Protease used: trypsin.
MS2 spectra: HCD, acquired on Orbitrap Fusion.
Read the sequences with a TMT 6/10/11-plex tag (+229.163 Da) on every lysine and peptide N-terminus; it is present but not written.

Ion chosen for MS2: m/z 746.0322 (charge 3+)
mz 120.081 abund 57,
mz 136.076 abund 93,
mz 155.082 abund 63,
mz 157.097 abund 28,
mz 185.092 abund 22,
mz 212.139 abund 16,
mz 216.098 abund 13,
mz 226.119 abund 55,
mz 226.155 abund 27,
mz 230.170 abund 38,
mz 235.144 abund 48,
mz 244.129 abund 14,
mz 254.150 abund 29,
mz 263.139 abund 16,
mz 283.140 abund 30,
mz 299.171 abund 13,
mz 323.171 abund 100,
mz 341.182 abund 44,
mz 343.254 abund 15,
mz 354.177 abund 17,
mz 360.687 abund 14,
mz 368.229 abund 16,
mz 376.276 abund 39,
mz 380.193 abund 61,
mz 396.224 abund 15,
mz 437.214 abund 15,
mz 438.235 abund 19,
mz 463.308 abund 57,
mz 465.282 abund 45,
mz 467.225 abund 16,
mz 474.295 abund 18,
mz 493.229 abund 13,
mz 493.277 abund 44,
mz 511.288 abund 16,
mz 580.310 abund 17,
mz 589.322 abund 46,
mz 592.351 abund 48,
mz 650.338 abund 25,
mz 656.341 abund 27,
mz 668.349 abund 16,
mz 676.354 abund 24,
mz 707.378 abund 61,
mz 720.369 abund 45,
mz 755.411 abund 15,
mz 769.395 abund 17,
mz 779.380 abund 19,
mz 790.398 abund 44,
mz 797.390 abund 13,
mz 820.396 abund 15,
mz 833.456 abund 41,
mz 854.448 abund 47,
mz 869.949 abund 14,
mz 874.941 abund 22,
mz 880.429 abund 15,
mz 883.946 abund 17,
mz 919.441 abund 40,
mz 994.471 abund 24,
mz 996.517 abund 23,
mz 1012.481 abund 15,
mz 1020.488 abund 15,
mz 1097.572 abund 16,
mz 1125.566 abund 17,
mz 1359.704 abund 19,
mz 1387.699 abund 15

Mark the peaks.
{"376.276": "y1 +K", "463.308": "y2 +S", "592.351": "y3 +E", "707.378": "y4 +D", "854.448": "y5 +F", "343.254": "b1 +L", "474.295": "b2 +M", "589.322": "b3 +D", "676.354": "b4 +S", "790.398": "b5 +N", "919.441": "b6 +E", "1020.488": "b7 +T", "216.098": "internal ASG", "120.081": "immonium F", "230.170": "cleaved tag"}

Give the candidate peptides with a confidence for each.
LMDSNETASGFFDESK
Confidence: very high, 99%